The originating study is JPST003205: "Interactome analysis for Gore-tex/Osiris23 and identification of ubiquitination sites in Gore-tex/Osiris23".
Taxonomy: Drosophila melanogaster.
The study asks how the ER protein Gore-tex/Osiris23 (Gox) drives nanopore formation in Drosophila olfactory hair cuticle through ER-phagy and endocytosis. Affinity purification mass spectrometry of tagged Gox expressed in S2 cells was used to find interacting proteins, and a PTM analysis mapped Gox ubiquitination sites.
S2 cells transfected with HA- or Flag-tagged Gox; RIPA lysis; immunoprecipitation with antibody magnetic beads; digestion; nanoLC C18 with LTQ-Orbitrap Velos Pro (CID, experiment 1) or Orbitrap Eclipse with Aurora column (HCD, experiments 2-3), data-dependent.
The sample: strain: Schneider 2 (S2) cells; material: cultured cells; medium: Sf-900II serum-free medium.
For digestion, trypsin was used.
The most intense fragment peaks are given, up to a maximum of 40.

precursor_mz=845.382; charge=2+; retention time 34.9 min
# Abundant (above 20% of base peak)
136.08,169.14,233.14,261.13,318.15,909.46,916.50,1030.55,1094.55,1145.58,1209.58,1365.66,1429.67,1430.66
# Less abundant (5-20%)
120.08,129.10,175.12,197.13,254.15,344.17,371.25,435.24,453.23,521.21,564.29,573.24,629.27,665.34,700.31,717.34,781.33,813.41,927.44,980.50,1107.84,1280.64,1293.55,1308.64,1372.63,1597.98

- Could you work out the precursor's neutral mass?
  By the relation M = (m/z − 1.00728) × 2, M is 1688.749 Da.

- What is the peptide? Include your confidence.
  M(ox)LGYDNAPFTELM(ox)R (almost certain)

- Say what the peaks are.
  immonium F at 120.08; immonium Y at 136.08; y1 at 175.12; b2-CH4SO at 197.13; a2 at 233.14; b3-CH4SO at 254.15; b2 at 261.13; b3 at 318.15; y3-CH4SO at 371.25; y3 at 435.24; y4 at 564.29; y5 at 665.34; b7-CH4SO at 717.34; b7 at 781.33; y7 at 909.46; y8-CH4SO at 916.50; y8 at 980.50; y9-CH4SO at 1030.55; y9 at 1094.55; y10-CH4SO at 1145.58; y10 at 1209.58; y11-CH4SO at 1308.64; y12-CH4SO at 1365.66; y11 at 1372.63; y12 at 1429.67; y12 iso1 at 1430.66

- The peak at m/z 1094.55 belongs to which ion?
  m/z 1094.55 corresponds to y9, i.e. the last 9 residues (NAPFTELMR), charge 1+.

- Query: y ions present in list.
  y1, y3, y4, y5, y7, y8, y9, y10, y11 and y12.

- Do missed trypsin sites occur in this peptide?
  None.